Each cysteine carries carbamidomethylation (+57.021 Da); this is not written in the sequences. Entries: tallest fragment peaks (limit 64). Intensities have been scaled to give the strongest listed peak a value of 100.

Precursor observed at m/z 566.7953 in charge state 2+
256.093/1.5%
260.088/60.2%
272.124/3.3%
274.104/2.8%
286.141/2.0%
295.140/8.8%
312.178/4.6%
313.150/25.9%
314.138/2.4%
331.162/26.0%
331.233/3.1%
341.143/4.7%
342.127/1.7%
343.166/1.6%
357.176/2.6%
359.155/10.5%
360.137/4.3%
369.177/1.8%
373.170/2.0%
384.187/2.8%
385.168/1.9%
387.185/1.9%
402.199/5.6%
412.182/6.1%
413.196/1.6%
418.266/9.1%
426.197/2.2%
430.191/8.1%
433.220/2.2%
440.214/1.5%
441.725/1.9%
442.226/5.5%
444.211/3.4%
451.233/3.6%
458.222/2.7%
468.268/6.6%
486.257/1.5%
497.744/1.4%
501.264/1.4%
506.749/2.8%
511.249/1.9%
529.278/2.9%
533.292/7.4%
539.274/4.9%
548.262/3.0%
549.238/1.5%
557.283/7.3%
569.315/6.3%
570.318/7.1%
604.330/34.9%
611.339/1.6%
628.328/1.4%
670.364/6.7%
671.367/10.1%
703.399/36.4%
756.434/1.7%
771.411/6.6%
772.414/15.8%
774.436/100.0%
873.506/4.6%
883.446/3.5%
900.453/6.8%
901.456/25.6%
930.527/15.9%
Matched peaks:
| m/z | ion |
|---|---|
| 256.093 | internal ADS-H2O |
| 260.088 | b(3) |
| 272.124 | internal DGV |
| 274.104 | internal ADS |
| 286.141 | internal VAD |
| 331.162 | a(4) |
| 331.233 | y(3) |
| 341.143 | b(4)-H2O |
| 357.176 | internal AVAD |
| 359.155 | b(4) |
| 373.170 | internal VADS |
| 387.185 | internal ADSI |
| 402.199 | a(5) |
| 412.182 | b(5)-H2O |
| 418.266 | y(4) |
| 430.191 | b(5) |
| 511.249 | b(6)-H2O |
| 533.292 | y(5) |
| 604.330 | y(6) |
| 703.399 | y(7) |
| 774.436 | y(8) |
| 873.506 | y(9) |
| 930.527 | y(10) |
Leading candidate: SDGVAVADSIAK (confident, 99%)
Modifications: none
Calculated mass: 1131.5772 Da
Explained intensity: 63%
Bond coverage: 8 of 11
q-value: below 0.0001
Observed mass: 1131.576 Da
Order taken from the database: S1-D2, I10-K12

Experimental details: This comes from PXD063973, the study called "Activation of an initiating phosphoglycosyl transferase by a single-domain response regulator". Source species: Myxococcus xanthus DK 1622. Experimental condition: strain: DK1622 background; material: cells. Protease: trypsin. Fragmentation by HCD; spectra measured on Orbitrap Exploris 480.